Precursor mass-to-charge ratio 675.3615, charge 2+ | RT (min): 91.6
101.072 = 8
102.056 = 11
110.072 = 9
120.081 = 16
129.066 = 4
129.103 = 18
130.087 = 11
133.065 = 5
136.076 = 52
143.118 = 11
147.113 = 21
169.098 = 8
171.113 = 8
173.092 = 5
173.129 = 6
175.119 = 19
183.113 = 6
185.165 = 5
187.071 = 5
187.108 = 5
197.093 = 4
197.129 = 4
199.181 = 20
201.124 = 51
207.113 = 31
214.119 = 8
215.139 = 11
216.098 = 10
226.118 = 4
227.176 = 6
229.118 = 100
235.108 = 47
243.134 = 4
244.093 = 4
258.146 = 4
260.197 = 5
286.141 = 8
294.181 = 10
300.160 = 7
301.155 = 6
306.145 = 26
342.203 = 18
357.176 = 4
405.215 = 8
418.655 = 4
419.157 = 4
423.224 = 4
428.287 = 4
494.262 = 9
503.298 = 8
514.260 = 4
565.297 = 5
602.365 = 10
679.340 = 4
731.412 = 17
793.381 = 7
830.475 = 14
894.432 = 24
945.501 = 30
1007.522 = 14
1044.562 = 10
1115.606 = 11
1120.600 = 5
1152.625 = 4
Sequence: YAAVDVEVTVQR (confidence 0.98)
PTMs: none
Formula: C59H96N16O20
Theoretical neutral mass: 1348.6987 Da
Mass error: +7.2 ppm
Cleavages seen: 8 of 11
Source protein: Actin-depolymerizing factor 2, isoform c (unc-60, Q07749)
Location: 69-80
Stretches of unproven order: Y1-A2, T9-Q11
Assignments: 175.119 -> y1, 503.298 -> y4, 602.365 -> y5, 731.412 -> y6, 830.475 -> y7, 945.501 -> y8, 1044.562 -> y9, 1115.606 -> y10, 235.108 -> b2, 306.145 -> b3, 405.215 -> b4, 207.113 -> a2, 286.141 -> internal AVD, 357.176 -> internal AAVD, 101.072 -> imm Q, 102.056 -> imm E, 136.076 -> imm Y
Probable second peptide in the scan: VEIITNNAAEFK (2+), giving 147.113 -> y1, 229.118 -> b2, 294.181 -> y2, 342.203 -> b3, 423.224 -> y3, 494.262 -> y4, 565.297 -> y5, 679.340 -> y6, 793.381 -> y7, 894.432 -> y8, 1007.522 -> y9, 1120.600 -> y10

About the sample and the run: Species in the dataset: Caenorhabditis elegans and Homo sapiens. Proteins were cut into peptides with trypsin. The peptide ions were fragmented by HCD; the mass spectrometer was Q Exactive HF.